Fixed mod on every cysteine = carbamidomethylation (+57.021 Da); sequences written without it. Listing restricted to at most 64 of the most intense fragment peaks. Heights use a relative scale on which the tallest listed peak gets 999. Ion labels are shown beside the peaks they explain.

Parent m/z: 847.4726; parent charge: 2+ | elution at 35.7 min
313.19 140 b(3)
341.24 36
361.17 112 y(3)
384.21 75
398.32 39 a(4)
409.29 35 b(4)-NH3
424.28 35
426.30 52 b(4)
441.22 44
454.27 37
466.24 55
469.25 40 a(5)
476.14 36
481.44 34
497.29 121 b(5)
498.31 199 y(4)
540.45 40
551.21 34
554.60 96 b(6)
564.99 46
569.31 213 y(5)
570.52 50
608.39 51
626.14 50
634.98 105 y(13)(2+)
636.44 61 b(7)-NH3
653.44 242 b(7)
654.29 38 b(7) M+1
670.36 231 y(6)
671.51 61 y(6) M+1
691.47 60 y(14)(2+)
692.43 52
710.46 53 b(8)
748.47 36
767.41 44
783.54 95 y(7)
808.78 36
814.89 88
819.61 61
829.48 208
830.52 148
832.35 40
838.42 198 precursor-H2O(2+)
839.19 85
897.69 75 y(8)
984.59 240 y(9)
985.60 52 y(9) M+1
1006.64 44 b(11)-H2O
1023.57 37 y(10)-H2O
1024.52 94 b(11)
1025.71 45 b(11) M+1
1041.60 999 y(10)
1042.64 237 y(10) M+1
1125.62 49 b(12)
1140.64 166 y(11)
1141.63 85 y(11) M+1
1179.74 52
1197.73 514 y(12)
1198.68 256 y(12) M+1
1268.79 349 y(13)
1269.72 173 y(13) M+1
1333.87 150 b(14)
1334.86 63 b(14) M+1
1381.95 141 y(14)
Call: AQIIAGVGSNITAHSVR
P(correct): 99%
PTMs: none
Calculated mass: 1692.9271 Da
Intensity explained: 80%
Bond coverage: 12 of 16
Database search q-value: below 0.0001
Organism: Cutibacterium granulosum
Residues the ladder does not order: A1-I3, S15-R17

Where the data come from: Taxon: Cutibacterium granulosum DSM 20700. Protein cleavage by trypsin. Spectra were recorded on Orbitrap Fusion Lumos using CID fragmentation. The fragment scans are low resolution (about ±0.5 m/z).